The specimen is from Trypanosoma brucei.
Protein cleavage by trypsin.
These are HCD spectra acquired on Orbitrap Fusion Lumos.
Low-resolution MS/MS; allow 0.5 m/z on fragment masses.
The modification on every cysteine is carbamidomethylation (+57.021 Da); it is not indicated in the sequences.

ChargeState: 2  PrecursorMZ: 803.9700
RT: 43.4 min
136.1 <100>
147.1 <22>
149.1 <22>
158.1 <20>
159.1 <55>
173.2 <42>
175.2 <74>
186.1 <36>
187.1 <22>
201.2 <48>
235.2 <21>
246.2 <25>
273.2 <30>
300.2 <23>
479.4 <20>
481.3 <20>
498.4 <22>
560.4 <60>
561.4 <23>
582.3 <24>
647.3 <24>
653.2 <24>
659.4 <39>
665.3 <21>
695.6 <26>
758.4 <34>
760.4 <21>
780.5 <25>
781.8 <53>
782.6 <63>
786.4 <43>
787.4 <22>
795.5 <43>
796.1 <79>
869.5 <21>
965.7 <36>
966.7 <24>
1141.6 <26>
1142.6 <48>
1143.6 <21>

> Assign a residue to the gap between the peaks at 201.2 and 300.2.
Gap: 99.0 | Match: valine (V) | Residue mass: 99.1

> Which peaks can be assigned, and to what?
175.2 is y1; 780.5 is y6; 965.7 is y8; 201.2 is b2; 300.2 is b3; 158.1 is y1-NH3; 665.3 is y5-H2O; 173.2 is a2; 136.1 is imm(Y); 159.1 is imm(W); 966.7 is y8 isotope

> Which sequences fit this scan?
TVVWRGKPVFVYR (confidence 99%)

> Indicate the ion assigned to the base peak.
Assignment for m/z 136.1: imm(Y), i.e. the immonium ion of tyrosine.

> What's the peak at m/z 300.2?
Ion: b3. m/z: 300.2. Corresponds to the first 3 residues (TVV), charge 1+.

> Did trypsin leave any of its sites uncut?
1, located after R5.

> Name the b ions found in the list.
b2 and b3.